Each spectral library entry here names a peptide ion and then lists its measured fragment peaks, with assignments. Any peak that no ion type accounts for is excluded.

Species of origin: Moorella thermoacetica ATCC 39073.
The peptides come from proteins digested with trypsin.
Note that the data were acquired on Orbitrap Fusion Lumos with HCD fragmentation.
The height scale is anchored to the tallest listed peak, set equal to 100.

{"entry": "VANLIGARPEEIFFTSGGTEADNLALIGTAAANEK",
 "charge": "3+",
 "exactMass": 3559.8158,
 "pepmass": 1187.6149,
 "mz": [761.380,874.464,1058.587,987.549,532.273,1263.707,461.236,1410.775,1150.623,390.199,285.156,795.486,603.310,120.081,398.240,1557.846,704.359,370.246,1382.777,373.172,1658.886,1529.853,299.172,743.370,1171.670,1400.742,1471.780,1235.718,1285.713,276.156,1021.581,1745.921,228.134,258.146,511.329,1630.900,412.254,147.113,1802.950,1252.138,414.202,356.146,372.189,575.816,444.210,301.151,1600.821,200.139,186.088,171.113,343.161],
 "rel": [100,45,37,35,27,27,27,26,25,25,24,22,21,19,19,19,14,12,11,10,10,10,9,8,8,8,8,8,8,7,7,6,6,6,6,5,5,5,5,5,5,5,5,5,5,5,4,4,4,4,4],
 "label": ["y8","y9","y11","y10","y5","b12","y4","b13","b11","y3","b3","b8","y6","imm. F","b4","b14","y7","a4","a13","y3-NH3","b15","a14","int(ANL)","y8-H2O","y12","y14","y15","a12","y13","y2","b10","b16","int(NL)","y2-H2O","b5","a15","int(ANLI)","y1","b17","b24++","int(ADNL)","int(PEE)","y3-H2O","b11++","y4-NH3","int(GTAA)","y16","int(NL-CO)","int(AN)","b2","int(DNL)"]}
Match confidence: almost certain, 99%

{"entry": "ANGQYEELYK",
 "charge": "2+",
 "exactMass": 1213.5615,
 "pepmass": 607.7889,
 "mz": [844.410,1029.490,310.177,243.109,186.087,681.344,169.061,552.303,147.113,955.447,129.103,423.261,422.156,136.076,130.087,954.464,293.114,535.238,663.332,372.177,972.471,226.083,259.092,477.731,172.072,534.296,158.093,225.099,292.167],
 "rel": [100,61,48,45,42,42,36,32,32,25,24,24,23,21,16,15,14,14,13,9,9,8,8,8,8,7,7,7,6],
 "label": ["y6","y8","y2","b3","b2","y5","b2-NH3","y4","y1","y7-NH3","y1-H2O","y3","int(YEE)","imm. Y","y1-NH3","y7-H2O","int(YE)","int(YEEL)","y5-H2O","int(EEL)","y7","b3-NH3","int(EE)","y7-H2O++","int(NG)","y4-H2O","a2","b3-H2O","y2-H2O"]}
Match confidence: almost certain, 99%

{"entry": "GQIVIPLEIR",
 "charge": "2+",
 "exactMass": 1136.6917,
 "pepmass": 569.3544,
 "mz": [627.383,839.536,186.087,740.469,952.620,299.172,169.061,175.119,398.241,288.203,610.356],
 "rel": [100,78,67,56,47,45,23,21,17,15,7],
 "label": ["y5","y7","b2","y6","y8","b3","b2-NH3","y1","b4","y2","y5-NH3"]}
Match confidence: almost certain, 99%

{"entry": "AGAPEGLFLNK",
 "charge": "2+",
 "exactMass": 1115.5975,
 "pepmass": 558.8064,
 "mz": [459.259,917.510,691.415,820.458,227.103,261.156,129.066,521.309,199.108,129.103,544.277,200.103,374.240,397.209,657.361,494.778,284.125,147.113,802.445,450.254,226.119,244.129,318.181,634.393,1045.568,130.087,900.488,450.749,141.103,169.098,899.499,988.550,120.081,803.434,431.265,243.146],
 "rel": [100,37,31,24,12,11,11,10,10,7,6,6,6,6,5,5,5,5,5,4,4,3,3,2,2,2,2,2,2,2,2,2,1,1,1,1],
 "label": ["y8++","y8","y6","y7","int(PE)","y2","b2","y4","int(PE-CO)","y1-H2O","int(PEGLF)","b3","y3","int(PEGL)","int(PEGLFL)","y9++","int(PEG)","y1","y7-H2O","y8-H2O++","int(GAP)","y2-NH3","int(GLF)","y5","y10","y1-NH3","y8-NH3","y8-NH3++","int(AP-CO)","int(AP)","y8-H2O","y9","imm. F","y7-NH3","int(GLFL)","y2-H2O"]}
Match confidence: almost certain, 99%